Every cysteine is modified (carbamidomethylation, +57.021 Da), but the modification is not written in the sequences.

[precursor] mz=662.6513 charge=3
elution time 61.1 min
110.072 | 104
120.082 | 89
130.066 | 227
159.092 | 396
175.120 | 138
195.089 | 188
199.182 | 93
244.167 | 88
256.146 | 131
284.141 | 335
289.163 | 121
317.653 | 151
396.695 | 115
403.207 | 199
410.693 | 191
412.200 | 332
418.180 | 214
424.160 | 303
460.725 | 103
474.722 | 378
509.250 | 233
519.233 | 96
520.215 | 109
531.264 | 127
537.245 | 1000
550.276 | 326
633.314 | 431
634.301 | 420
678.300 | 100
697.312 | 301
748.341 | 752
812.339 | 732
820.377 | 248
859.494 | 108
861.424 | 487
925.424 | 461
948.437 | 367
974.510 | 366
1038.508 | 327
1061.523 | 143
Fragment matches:
| m/z | ion |
|---|---|
| 537.245 | b5 |
| 748.341 | y6-CH4SO |
| 812.339 | y6 |
| 861.424 | y7-CH4SO |
| 925.424 | y7 |
| 633.314 | y5-CH4SO |
| 634.301 | b6 |
| 159.092 | immonium W |
| 474.722 | b8++ |
| 948.437 | b8 |
| 974.510 | y8-CH4SO |
| 284.141 | internal PW |
| 412.200 | internal PWQ |
| 1038.508 | y8 |
| 550.276 | y4 |
| 424.160 | b4 |
| 697.312 | y5 |
| 820.377 | b7 |
| 509.250 | a5 |
| 403.207 | y3 |
| 410.693 | b7++ |
| 195.089 | b2 |
| 317.653 | b6++ |
| 1061.523 | b9 |
| 175.120 | y1 |
| 256.146 | internal PW-CO |
| 531.264 | b9++ |
| 289.163 | y2 |
| 520.215 | b5-NH3 |
| 110.072 | immonium H |
| 519.233 | b5-H2O |
| 120.082 | immonium F |
Peptide call: GHNDLPWQLLDM[Oxidation]FNNR
Conf.: high
Alternatives: none
Monoisotopic mass: 1984.9214 Da
Share of listed intensity explained: 90%
Backbone bonds with an ion: 13 of 15
Protein: Dipeptidase 1 (DPEP1, P16444)
Species: Homo sapiens
Order taken from the database: G1-H2, N3-D4

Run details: Sample organism: Homo sapiens. For these spectra the fragmentation method was HCD.